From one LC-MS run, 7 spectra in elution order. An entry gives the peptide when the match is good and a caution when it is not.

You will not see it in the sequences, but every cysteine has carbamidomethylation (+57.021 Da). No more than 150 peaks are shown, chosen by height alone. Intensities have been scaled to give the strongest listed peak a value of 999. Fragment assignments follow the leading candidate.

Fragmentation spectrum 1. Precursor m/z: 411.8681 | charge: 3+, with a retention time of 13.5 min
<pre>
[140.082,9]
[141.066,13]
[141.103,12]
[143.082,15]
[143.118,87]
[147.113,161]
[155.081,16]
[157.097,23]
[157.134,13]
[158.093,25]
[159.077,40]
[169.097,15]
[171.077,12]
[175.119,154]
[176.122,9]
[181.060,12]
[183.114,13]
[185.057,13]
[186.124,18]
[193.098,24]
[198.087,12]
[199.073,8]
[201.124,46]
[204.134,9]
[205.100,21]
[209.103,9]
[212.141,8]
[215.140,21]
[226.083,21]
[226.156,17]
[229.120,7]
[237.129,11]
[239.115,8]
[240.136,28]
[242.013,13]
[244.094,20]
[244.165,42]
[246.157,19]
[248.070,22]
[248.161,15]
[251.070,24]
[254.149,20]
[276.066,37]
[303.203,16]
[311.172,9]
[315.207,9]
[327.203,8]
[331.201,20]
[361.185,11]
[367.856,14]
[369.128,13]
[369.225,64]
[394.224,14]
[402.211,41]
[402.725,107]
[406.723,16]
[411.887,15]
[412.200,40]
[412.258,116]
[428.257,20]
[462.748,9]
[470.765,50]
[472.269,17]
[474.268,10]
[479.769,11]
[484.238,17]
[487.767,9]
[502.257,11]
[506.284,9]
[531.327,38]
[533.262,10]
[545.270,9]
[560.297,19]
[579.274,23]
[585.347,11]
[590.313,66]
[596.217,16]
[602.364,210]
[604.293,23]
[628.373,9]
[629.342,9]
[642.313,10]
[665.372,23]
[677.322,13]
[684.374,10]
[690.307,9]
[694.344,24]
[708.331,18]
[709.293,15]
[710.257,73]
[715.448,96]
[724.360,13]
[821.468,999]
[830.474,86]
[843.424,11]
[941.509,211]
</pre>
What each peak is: 147.113 y1, 531.327 y5, 602.364 y6, 715.448 y7, 830.474 y8, 479.769 y9^2, 276.066 b2, 201.124 y2-NH3, 941.509 y9-NH3, 470.765 y9-H2O^2, 248.070 a2
Best hit: DCQDIANK(me)GAK [leaning]

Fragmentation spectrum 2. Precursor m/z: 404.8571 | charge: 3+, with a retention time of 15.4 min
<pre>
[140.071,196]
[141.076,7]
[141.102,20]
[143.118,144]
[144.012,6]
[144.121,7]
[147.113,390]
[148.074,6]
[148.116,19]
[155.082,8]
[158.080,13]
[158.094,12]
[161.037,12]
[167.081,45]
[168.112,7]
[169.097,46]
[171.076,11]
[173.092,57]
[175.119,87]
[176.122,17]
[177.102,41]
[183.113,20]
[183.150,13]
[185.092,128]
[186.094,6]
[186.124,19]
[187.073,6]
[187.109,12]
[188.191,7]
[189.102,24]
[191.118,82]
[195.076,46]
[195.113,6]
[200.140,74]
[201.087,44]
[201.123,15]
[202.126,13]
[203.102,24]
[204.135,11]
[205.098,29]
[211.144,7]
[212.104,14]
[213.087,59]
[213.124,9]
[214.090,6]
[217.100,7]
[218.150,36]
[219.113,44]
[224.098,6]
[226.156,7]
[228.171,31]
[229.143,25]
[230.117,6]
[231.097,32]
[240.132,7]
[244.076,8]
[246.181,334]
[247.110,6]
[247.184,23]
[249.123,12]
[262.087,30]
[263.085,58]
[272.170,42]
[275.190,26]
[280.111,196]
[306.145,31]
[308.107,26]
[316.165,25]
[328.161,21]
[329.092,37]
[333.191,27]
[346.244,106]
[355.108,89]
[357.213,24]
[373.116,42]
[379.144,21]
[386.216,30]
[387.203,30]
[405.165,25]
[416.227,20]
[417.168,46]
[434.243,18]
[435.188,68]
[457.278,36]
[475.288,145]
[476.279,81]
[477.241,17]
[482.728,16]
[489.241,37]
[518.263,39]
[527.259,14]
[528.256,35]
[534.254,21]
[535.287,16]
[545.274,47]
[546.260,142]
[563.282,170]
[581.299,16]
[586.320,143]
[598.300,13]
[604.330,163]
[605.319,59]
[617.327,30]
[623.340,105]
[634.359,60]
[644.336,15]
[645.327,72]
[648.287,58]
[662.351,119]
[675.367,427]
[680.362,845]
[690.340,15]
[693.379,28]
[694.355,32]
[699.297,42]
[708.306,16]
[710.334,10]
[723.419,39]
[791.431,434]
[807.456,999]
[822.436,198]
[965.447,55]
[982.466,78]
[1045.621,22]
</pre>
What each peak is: 147.113 y1, 346.244 y3, 475.288 y4, 604.330 y5, 675.367 y6, 822.436 y7, 982.466 y8, 328.161 y8^3, 231.097 b2, 457.278 y4-H2O, 229.143 y4-H2O^2, 586.320 y5-H2O, 965.447 y8-NH3, 482.728 y8-H2O^2, 213.087 b2-H2O, 373.116 b3-H2O, 203.102 a2, 379.144 internal CFA, 148.116 y1 iso1, 214.090 b2-H2O iso1
Best hit: ETCFAEEGK(me)K [leaning]; alternatively ETCFAEEGKK(me) [doubtful]
Positional isomers that this scan does not fully resolve.
Species: Homo sapiens

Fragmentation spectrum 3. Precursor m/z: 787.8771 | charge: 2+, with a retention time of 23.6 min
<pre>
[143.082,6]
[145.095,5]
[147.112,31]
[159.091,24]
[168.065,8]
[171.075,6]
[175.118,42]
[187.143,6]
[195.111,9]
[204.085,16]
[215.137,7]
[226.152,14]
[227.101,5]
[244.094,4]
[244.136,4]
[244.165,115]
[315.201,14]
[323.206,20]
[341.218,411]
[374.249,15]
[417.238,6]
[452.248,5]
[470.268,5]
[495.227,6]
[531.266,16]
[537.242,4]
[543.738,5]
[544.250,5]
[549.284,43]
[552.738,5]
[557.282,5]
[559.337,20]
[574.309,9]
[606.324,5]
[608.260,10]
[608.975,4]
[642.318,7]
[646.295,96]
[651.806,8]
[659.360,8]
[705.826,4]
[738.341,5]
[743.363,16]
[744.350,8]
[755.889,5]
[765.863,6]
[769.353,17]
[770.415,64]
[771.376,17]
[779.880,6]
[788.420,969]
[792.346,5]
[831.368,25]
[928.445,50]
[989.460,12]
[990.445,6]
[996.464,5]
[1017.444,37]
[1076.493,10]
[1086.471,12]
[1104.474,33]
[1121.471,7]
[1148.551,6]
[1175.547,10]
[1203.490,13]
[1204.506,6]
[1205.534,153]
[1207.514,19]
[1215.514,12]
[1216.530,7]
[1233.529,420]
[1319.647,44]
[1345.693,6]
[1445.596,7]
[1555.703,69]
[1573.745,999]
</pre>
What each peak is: 147.112 y1, 244.165 y2, 341.218 y3, 557.282 y5, 743.363 y6, 928.445 y8, 215.137 b2, 531.266 b4, 646.295 b5, 831.368 b7, 1017.444 b8, 1104.474 b9, 552.738 b9^2, 1233.529 b10, 226.152 y2-H2O, 323.206 y3-H2O, 452.248 y4-H2O, 1086.471 b9-H2O, 543.738 b9-H2O^2, 1215.514 b10-H2O, 608.260 b10-H2O^2, 187.143 a2, 989.460 a8, 1205.534 a10, 195.111 internal PP, 227.101 internal EP, 159.091 Imm-W
Best hit: ITCRN(deam)GQWSEPPK selected as M+1 [fairly confident]
Calculated mass: 1572.7355 Da
Bond coverage: 9 of 12
Stretches of unproven order: I1-T2, C3-R4, G6-Q7

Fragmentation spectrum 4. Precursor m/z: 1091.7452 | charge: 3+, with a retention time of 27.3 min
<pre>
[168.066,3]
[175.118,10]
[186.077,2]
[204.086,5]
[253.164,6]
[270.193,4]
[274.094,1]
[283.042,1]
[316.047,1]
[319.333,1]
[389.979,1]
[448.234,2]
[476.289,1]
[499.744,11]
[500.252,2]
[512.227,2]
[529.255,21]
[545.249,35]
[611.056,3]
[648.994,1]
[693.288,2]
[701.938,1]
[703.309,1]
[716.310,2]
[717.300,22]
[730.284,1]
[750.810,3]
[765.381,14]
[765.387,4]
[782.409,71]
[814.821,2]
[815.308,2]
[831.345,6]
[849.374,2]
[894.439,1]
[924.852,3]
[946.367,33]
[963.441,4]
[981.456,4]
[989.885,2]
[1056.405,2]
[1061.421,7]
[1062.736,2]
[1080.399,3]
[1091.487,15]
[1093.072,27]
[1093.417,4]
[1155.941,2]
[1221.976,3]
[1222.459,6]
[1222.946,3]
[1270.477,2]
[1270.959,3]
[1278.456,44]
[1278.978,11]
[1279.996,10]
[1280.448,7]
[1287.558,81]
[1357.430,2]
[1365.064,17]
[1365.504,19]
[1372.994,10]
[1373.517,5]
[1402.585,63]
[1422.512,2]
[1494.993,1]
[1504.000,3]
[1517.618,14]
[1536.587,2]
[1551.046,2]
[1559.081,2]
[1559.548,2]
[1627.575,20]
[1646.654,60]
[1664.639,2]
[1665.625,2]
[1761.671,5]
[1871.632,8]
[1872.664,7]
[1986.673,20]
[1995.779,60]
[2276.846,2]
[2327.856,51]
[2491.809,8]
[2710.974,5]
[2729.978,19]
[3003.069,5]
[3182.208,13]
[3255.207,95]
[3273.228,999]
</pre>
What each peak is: 175.118 y1, 529.255 y4, 782.409 y6, 499.744 y8^2, 1287.558 y10, 1402.585 y11, 1517.618 y12, 1646.654 y13, 1761.671 y14, 924.852 y15^2, 1995.779 y16, 2327.856 y19, 1278.978 y21^2, 1422.512 y24^2, 270.193 b2, 545.249 b4, 717.300 b6, 831.345 b7, 946.367 b8, 1278.456 b11, 1627.575 b14, 1871.632 b16, 1986.673 b17, 2491.809 b21, 1372.994 b23^2, 512.227 y4-NH3, 765.381 y6-NH3, 981.456 y8-NH3, 693.288 y11-NH3^2, 814.821 y13-H2O^2, 815.308 y13-NH3^2, 989.885 y16-NH3^2, 2710.974 y23-H2O, 253.164 b2-NH3, 3273.228 p
Best hit: LRCN(deam)GDNDCGDFSDEDDCESEPRPPCR [fairly confident]
Calculated mass: 3272.2136 Da
Mass error: +0.1 ppm
Bond coverage: 17 of 26
Species: Homo sapiens
Stretches of unproven order: L1-R2, G5-D6, C9-D11, C18-E19, S20-E21, P22-R23, P24-C26

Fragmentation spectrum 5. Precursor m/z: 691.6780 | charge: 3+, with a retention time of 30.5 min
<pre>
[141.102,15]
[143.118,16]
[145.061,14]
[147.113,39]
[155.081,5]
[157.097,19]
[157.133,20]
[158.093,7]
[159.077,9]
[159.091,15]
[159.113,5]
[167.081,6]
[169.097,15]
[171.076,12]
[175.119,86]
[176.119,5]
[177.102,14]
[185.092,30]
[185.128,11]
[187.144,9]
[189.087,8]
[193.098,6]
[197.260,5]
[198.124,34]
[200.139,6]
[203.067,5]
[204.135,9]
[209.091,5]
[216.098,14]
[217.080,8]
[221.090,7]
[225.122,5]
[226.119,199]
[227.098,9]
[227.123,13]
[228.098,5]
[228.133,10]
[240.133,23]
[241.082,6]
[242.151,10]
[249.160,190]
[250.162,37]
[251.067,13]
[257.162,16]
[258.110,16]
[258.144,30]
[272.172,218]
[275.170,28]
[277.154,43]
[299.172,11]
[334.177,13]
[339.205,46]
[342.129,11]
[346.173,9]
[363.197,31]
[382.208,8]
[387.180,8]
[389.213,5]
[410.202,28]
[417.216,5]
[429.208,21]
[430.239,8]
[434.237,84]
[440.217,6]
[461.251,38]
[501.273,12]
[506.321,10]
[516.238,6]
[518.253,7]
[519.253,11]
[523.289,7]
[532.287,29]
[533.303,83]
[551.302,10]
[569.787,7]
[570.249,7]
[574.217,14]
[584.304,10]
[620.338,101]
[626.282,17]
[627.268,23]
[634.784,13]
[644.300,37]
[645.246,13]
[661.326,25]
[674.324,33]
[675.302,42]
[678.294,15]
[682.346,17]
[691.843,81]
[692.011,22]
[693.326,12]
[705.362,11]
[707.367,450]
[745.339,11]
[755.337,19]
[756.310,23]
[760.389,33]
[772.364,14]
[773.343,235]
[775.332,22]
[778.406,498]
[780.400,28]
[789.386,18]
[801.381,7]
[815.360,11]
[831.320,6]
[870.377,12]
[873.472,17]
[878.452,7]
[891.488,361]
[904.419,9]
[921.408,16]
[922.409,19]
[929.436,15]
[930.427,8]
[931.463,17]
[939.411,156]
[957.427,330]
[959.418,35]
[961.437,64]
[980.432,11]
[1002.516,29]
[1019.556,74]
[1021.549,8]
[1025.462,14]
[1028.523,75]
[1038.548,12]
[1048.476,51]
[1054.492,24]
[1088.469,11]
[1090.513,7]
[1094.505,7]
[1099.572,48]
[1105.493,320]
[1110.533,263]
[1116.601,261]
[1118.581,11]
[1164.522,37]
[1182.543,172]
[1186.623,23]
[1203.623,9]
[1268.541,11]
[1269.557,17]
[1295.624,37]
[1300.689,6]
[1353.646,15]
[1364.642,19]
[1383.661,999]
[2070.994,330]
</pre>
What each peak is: 175.119 y1, 363.197 y3, 434.237 y4, 533.303 y5, 620.338 y6, 707.367 y7, 778.406 y8, 891.488 y9, 1019.556 y10, 1116.601 y11, 1203.623 y12, 1300.689 y13, 200.139 b2, 429.208 b4, 516.238 b5, 644.300 b6, 773.343 b7, 387.180 b7^2, 957.427 b9, 1054.492 b10, 1182.543 b11, 1295.624 b12, 158.093 y1-NH3, 346.173 y3-NH3, 760.389 y8-H2O, 873.472 y9-H2O, 1002.516 y10-NH3, 501.273 y10-H2O^2, 1099.572 y11-NH3, 626.282 b6-H2O, 627.268 b6-NH3, 755.337 b7-H2O, 756.310 b7-NH3, 939.411 b9-H2O, 1164.522 b11-H2O, 929.436 a9, 157.097 internal PS-CO, 157.133 internal LA-CO, 159.077 internal AS, 167.081 internal PS-H2O, 171.076 internal ST-H2O, 185.092 internal PS, 185.128 internal LA, 189.087 internal ST, 198.124 internal PQ-CO, 203.067 internal N(deam)S, 216.098 internal SQ, 226.119 internal PQ, 240.133 internal SVA-H2O, 242.151 internal QL, 258.110 internal QE, 258.144 internal SVA, 339.205 internal PQL, 410.202 internal PSPQ, 523.289 internal PSPQL, 584.304 internal PQLASS, 227.123 internal PQ iso1
Best hit: KANN(deam)SQEPSPQLASSVASTR [tentative]; alternatively KAN(deam)NSQEPSPQLASSVASTR [tentative]
Positional isomers that this scan does not fully resolve.
Species: Homo sapiens

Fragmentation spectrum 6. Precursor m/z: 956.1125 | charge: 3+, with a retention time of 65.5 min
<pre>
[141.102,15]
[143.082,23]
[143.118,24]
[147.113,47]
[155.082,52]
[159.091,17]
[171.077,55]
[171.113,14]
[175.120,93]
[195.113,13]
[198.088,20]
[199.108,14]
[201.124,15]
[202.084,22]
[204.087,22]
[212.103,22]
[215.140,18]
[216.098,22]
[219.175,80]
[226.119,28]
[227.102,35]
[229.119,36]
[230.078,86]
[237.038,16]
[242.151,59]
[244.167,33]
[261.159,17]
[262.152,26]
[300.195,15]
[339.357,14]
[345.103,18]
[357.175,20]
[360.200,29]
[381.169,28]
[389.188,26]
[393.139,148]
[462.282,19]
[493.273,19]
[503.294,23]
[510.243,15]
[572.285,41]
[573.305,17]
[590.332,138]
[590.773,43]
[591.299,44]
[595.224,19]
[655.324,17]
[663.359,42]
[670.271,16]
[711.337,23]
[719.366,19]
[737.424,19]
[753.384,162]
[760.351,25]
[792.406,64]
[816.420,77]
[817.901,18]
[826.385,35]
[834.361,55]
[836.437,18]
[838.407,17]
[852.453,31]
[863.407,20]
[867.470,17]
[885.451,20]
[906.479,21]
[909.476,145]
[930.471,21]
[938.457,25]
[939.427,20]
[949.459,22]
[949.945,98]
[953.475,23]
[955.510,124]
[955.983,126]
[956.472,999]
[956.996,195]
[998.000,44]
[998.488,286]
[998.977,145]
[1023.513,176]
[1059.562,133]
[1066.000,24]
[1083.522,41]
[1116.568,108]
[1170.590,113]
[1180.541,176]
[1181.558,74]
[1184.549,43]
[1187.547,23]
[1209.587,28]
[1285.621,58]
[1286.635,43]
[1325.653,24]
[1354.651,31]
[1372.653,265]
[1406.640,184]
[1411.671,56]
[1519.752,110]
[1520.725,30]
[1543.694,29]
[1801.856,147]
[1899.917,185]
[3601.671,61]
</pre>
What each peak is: 175.120 y1, 360.200 y3, 572.285 y5, 863.407 y8, 1180.541 y11, 590.773 y11^2, 1406.640 y13, 1801.856 y17, 949.945 y18^2, 998.488 y19^2, 595.224 b6, 590.332 internal PPPGLQ
Best hit: GGMDYAYIPPPGLQPEPGYGYAPN(deam)QGR [fairly confident]
Calculated mass: 2865.3068 Da
Mass error: +3.1 ppm
Bond coverage: 10 of 26
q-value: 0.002
Species: Homo sapiens
Stretches of unproven order: G1-A6, Y7-I8, P11-Q14, P15-E16, P17-Y19, G20-A22, P23-N24, Q25-G26

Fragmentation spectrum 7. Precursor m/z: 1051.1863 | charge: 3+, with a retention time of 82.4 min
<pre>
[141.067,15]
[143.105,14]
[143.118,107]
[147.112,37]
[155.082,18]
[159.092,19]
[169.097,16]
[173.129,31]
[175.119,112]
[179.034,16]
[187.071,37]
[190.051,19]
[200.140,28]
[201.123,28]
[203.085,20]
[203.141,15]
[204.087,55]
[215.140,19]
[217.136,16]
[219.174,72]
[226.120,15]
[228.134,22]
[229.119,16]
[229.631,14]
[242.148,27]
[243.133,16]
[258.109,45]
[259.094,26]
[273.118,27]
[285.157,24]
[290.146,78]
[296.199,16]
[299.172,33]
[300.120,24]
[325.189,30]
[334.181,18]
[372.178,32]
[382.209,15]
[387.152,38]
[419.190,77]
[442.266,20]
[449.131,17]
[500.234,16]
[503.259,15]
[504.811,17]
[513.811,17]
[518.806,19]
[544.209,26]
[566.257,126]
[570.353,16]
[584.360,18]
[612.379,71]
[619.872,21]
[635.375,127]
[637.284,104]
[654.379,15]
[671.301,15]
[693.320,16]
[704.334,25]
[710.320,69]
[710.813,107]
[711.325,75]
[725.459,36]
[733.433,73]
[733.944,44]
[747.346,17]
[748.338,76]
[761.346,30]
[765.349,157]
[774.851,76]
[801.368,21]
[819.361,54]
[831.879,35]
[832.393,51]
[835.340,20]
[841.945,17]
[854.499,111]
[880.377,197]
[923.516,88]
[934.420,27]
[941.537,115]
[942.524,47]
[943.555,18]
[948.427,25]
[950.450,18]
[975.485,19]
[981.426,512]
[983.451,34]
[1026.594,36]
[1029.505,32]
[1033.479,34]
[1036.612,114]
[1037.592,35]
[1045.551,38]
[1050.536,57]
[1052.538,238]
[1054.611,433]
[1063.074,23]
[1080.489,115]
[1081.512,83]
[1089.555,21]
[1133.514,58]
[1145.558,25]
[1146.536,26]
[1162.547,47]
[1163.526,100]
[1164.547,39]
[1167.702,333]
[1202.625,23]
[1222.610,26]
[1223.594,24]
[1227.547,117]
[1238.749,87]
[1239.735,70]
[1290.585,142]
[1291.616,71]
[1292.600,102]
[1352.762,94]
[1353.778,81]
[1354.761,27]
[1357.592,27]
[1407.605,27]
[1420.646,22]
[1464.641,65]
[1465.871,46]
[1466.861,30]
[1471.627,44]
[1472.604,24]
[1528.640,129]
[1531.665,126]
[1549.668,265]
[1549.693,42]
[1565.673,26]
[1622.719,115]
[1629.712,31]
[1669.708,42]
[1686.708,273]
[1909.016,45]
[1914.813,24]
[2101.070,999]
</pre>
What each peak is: 175.119 y1, 290.146 y2, 419.190 y3, 566.257 y4, 637.284 y5, 765.349 y6, 880.377 y7, 981.426 y8, 1080.489 y9, 1227.547 y10, 1471.627 y12, 1528.640 y13, 1686.708 y15, 612.379 b5, 725.459 b6, 854.499 b7, 941.537 b8, 1054.611 b9, 1167.702 b10, 584.360 b10^2, 1238.749 b11, 619.872 b11^2, 1352.762 b12, 1465.871 b13, 733.433 b13^2, 273.118 y2-NH3, 747.346 y6-H2O, 748.338 y6-NH3, 1407.605 y12-CH4SO, 1565.673 y14-CH4SO, 835.340 y15-NH3^2, 948.427 y17-H2O^2, 923.516 b8-H2O, 1036.612 b9-H2O, 1037.592 b9-NH3, 518.806 b9-H2O^2, 173.129 internal SL-CO, 200.140 internal NL-CO, 201.123 internal SL, 215.140 internal EL-CO, 228.134 internal NL, 242.148 internal LQ, 243.133 internal EL, 258.109 internal QE, 285.157 internal NLG, 299.172 internal IAN, 372.178 internal ELE, 449.131 internal GDEM(ox), 500.234 internal QELE
Best hit: VK(me)LQELESLIANLGTGDEM(ox)VTDQAFEDR [leaning]; alternatively VKLQE(me)LESLIANLGTGDEM(ox)VTDQAFEDR [doubtful]
Positional isomers that this scan does not fully resolve.
Species: Homo sapiens

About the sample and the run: Source organism: Homo sapiens. The study compares the glomerular proteome of two forms of C3 glomerulopathy, dense deposit disease and C3 glomerulonephritis, to explain why deposits appear dense only in dense deposit disease. Glomeruli were laser-microdissected from kidney biopsies of patient cases and controls and analysed by label-free LC-MS/MS. Sample details: material: laser-microdissected glomeruli (FFPE kidney biopsy); clinical group: C3 glomerulonephritis. Digestion was done with trypsin.